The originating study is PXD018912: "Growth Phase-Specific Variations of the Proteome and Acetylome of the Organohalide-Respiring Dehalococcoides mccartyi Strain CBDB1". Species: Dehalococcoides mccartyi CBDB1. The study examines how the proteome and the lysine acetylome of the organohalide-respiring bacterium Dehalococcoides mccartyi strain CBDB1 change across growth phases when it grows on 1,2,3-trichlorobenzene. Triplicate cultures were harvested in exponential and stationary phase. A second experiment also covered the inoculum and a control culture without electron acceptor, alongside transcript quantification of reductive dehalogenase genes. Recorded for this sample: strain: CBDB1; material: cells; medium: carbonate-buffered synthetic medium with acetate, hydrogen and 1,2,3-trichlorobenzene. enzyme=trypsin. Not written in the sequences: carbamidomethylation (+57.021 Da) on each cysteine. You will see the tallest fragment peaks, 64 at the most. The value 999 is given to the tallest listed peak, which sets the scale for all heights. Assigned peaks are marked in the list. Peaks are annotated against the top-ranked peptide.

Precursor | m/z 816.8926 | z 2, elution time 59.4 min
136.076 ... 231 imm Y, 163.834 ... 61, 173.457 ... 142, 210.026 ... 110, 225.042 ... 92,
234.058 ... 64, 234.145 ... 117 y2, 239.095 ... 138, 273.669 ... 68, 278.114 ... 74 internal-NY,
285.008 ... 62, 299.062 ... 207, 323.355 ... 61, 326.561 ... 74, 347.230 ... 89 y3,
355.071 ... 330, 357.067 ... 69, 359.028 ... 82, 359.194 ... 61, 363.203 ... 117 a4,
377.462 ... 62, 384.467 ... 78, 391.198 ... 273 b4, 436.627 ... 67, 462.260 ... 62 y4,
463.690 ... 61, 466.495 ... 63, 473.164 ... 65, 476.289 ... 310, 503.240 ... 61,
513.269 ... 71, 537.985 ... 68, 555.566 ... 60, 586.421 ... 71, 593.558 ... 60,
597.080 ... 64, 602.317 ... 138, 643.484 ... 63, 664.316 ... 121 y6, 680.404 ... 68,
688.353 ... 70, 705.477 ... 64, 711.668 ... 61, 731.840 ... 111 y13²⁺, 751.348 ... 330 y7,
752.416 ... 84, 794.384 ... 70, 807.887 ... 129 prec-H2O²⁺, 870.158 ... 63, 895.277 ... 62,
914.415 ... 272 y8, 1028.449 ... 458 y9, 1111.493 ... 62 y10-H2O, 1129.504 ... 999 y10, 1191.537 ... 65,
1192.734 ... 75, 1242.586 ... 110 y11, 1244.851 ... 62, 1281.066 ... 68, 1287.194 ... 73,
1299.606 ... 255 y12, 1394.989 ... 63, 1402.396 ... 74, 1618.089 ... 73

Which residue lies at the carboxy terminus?
Lysine, symbol K.

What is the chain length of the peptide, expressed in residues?
Its length is 15 residues.

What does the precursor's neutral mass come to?
Computed: 1631.771 Da. Method: (m/z − 1.00728) × 2.

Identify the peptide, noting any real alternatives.
LGYGITNYSSDDISK [0.99]

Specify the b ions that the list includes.
b4.

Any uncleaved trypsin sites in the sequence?
None present.